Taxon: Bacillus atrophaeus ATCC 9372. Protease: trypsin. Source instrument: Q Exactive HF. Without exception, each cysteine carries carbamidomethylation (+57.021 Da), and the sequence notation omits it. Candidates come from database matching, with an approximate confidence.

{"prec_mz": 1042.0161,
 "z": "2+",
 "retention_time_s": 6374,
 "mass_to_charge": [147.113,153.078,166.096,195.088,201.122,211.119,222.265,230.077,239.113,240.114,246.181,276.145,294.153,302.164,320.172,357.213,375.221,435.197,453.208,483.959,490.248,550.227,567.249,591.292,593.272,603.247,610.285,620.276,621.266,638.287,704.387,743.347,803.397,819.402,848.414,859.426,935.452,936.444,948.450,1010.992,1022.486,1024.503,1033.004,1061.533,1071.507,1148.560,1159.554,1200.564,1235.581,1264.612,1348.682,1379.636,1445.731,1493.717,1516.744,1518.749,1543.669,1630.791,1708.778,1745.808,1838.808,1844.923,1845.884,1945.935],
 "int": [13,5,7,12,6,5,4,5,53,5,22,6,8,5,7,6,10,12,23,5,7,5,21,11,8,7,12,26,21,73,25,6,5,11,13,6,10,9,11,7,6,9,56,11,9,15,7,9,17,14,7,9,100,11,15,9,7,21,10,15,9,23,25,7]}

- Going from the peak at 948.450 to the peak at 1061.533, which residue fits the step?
  Gap: 113.083 | Match: leucine or isoleucine (L/I) | Residue mass: 113.084

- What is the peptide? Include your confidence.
  HTVDNAPLSSLEDLTDEVK, high

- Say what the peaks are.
  y1 (147.113), int(TV) (201.122), a2 (211.119), int(DN) (230.077), b2 (239.113), y2 (246.181), b3-H2O (320.172), y3-H2O (357.213), y3 (375.221), b4-H2O (435.197), b4 (453.208), y4 (490.248), b5-NH3 (550.227), b5 (567.249), y5 (591.292), b6-H2O (620.276), b6-NH3 (621.266), b6 (638.287), y6 (704.387), y7 (819.402), b8 (848.414), b9 (935.452), y8 (948.450), b10 (1022.486), precursor-H2O++ (1033.004), y9 (1061.533), y10 (1148.560), y11 (1235.581), b12 (1264.612), y12 (1348.682), b13 (1379.636), y13 (1445.731), y14 (1516.744), y15 (1630.791), b16 (1708.778), y17 (1844.923), y18 (1945.935)

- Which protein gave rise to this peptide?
  FeS assembly protein SufD (BATR1942_14265, A0ABM5M137), residues 62 to 80.

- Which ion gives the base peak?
  Ion: y13. m/z: 1445.731. Corresponds to the last 13 residues (PLSSLEDLTDEVK), charge 1+.

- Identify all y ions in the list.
  y1, y2, y3, y4, y5, y6, y7, y8, y9, y10, y11, y12, y13, y14, y15, y17 and y18.

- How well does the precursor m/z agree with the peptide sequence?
  The m/z calculates to 1042.0131, so the error is +2.9 ppm.